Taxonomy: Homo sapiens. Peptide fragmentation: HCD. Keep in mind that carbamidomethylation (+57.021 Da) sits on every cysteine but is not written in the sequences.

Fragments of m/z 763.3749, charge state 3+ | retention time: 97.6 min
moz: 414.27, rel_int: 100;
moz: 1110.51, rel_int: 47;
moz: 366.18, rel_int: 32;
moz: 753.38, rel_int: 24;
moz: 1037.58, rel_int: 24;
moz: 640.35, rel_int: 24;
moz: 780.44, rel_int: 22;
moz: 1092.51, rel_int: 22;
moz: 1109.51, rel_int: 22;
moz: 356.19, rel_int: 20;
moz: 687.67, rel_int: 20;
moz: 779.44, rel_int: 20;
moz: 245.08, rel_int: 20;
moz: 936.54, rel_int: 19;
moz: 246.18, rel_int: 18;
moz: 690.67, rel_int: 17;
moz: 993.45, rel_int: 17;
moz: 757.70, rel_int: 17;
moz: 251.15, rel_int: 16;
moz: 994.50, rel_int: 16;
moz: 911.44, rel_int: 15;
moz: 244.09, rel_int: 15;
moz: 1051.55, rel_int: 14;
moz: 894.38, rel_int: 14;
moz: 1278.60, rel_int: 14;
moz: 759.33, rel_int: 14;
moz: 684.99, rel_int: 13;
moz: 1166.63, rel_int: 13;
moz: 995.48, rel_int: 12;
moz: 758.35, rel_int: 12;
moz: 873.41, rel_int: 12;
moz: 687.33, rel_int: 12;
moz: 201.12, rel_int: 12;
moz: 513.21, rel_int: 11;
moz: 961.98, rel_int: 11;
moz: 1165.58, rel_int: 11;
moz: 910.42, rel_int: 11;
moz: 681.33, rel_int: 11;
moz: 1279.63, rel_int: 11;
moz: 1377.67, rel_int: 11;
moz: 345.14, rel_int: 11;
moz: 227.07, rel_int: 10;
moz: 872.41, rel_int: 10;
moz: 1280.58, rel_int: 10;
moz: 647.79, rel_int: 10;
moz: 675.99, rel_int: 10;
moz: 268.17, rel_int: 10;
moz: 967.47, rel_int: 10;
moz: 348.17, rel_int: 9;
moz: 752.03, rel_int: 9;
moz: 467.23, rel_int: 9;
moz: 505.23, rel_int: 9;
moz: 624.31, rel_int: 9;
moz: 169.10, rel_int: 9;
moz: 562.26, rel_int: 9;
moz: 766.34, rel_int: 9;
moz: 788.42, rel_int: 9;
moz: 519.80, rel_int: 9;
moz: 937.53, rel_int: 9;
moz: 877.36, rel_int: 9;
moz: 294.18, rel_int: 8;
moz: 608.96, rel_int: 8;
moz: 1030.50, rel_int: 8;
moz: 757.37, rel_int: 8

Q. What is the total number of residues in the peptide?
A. Number of residues: 21.

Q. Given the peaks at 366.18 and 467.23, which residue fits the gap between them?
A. Observed difference: 101.05. Matching residue: threonine (T). Residue mass: 101.05.

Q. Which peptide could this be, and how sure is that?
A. VEHTYELHNNGPGTVNGLHLS (almost certain)

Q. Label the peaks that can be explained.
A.
m/z 201.12: a2
m/z 348.17: b3-H2O
m/z 356.19: y3
m/z 366.18: b3
m/z 467.23: b4
m/z 505.23: b8++
m/z 562.26: b9++
m/z 647.79: b11++
m/z 687.33: y19+++
m/z 687.67: y19+++ 13C
m/z 757.37: precursor-H2O+++
m/z 757.70: precursor-NH3+++
m/z 759.33: b6
m/z 766.34: b14-H2O++
m/z 872.41: b7
m/z 873.41: b16-NH3++
m/z 910.42: b17++
m/z 911.44: y17++
m/z 961.98: y18++
m/z 1030.50: y19++
m/z 1051.55: y11
m/z 1165.58: y12
m/z 1279.63: y13